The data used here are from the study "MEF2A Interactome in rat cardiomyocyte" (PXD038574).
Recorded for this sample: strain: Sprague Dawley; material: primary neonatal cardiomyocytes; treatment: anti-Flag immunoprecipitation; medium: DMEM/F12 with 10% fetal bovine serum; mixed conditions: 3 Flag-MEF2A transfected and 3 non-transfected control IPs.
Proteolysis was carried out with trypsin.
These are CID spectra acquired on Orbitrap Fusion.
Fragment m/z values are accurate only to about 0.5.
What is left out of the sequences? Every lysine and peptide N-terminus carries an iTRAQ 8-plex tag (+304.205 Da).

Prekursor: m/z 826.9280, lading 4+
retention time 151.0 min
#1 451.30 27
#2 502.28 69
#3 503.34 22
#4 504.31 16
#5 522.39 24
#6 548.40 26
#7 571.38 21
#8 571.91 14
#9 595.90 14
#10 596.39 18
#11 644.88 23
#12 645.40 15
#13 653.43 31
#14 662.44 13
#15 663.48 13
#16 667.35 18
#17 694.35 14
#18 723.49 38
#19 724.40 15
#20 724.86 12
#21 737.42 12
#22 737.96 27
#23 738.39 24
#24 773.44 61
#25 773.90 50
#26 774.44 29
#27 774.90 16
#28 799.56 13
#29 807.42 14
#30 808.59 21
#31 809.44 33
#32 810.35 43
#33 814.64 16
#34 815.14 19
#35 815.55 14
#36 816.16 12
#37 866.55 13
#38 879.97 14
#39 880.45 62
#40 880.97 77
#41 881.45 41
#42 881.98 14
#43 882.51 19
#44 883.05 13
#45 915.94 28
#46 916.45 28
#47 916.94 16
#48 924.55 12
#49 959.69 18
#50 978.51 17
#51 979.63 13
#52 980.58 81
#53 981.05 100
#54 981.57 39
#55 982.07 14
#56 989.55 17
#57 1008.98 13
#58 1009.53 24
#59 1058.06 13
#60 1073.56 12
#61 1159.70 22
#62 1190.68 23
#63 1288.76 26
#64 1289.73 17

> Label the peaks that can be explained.
451.30: y(1) +K | 522.39: y(2) +A | 653.43: y(3) +M | 978.51: y(6) +PEV | 1190.68: y(8) +PD | 595.90: y(8)^2 | 724.86: y(10)^2 +EE | 880.45: y(13)^2 +DPV | 916.45: y(14)^2 +A | 1008.98: y(15)^2 +W | 1073.56: y(16)^2 +E | 959.69: b(6) | 1159.70: b(8) +TV | 1288.76: b(9) +E | 773.44: b(11)^2 +WA | 1058.06: b(16)^2 | 979.63: y(6) M+1 | 1289.73: b(9) M+1

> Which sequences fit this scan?
VWGNVVTVEWADPVEEPDPEVMAK
How sure: 99%
Also possible: none in contention

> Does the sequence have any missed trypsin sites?
The peptide contains none.